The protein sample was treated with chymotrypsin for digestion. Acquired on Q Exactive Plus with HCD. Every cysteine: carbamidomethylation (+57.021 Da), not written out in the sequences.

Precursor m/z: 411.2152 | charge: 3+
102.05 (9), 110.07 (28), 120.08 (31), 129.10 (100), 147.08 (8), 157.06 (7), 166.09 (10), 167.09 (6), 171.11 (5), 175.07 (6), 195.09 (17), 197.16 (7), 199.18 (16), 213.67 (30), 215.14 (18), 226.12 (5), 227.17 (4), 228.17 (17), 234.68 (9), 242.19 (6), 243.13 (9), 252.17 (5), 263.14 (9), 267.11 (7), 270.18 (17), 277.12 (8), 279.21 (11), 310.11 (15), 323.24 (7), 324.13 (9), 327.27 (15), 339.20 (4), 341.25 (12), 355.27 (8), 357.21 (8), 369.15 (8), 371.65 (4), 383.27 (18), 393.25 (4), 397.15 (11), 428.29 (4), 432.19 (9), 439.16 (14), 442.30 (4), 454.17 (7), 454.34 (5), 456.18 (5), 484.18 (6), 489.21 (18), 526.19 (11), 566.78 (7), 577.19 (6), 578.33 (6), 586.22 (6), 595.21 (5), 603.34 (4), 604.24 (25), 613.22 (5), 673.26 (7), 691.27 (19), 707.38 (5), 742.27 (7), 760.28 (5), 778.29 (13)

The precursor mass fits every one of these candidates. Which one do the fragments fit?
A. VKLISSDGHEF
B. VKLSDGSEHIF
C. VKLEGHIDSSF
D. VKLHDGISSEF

VKLISSDGHEF, choice A. Match counts for b and y ions: 10 for A, 5 for B, 4 for C and 4 for D.

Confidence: very high, 99%
Peak assignments:
102.05,imm. E
110.07,imm. H
120.08,imm. F
166.09,y(1)
228.17,b(2)
277.12,y(2)-18
310.11,internal DGH
323.24,b(3)-18
324.13,internal GHE
341.25,b(3)
355.27,internal KLI
397.15,internal SDGH
432.19,y(3)
439.16,internal DGHE
442.30,internal KLIS
454.34,b(4)
489.21,y(4)
566.78,y(10)^2+
586.22,y(5)-18
604.24,y(5)
673.26,y(6)-18
691.27,y(6)
760.28,y(7)-18
778.29,y(7)